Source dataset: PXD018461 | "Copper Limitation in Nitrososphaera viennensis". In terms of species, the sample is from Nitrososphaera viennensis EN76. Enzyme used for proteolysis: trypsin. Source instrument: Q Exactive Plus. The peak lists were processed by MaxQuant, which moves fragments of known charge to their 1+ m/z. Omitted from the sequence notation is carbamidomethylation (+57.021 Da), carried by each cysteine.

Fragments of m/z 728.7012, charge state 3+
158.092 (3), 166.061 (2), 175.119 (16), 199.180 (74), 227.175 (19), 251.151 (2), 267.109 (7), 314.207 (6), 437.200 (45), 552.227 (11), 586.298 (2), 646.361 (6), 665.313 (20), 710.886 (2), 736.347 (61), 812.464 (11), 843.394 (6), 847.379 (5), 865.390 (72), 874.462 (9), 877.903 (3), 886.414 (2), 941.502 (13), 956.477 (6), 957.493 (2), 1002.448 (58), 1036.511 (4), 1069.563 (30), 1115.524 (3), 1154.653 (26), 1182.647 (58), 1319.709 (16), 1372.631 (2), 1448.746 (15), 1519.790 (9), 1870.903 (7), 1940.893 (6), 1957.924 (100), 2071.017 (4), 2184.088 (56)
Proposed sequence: LISVQRDEQLHEAIDMMR
Probability correct: 99%
Alternatives: none
PTMs: none; Formula: C91H154N28O30S2; Source protein: Putative transcriptional regulator, XRE family (NVIE_0541, A0A060HGL8); Organism: Nitrososphaera viennensis; Observed mass: 2183.082 Da; Order taken from the database: Q5-D7
Fragment assignments: y1+ 175.119, y3+ 437.200, y4+ 552.227, y5+ 665.313, y6+ 736.347, y7+ 865.390, y8+ 1002.448, y9+ 1115.524, y11+ 1372.631, y14++ 886.414, y15+ 1870.903, y16+ 1957.924, y17+ 2071.017, b2+ 227.175, b3+ 314.207, b7+ 812.464, b8+ 941.502, b9+ 1069.563, b10+ 1182.647, b11+ 1319.709, b12+ 1448.746, b13+ 1519.790, y1-NH3+ 158.092, y7-H2O+ 847.379, y14-NH3++ 877.903, y16-NH3+ 1940.893, a2+ 199.180, a10+ 1154.653, p+ 2184.088, internal LH 251.151, internal HE 267.109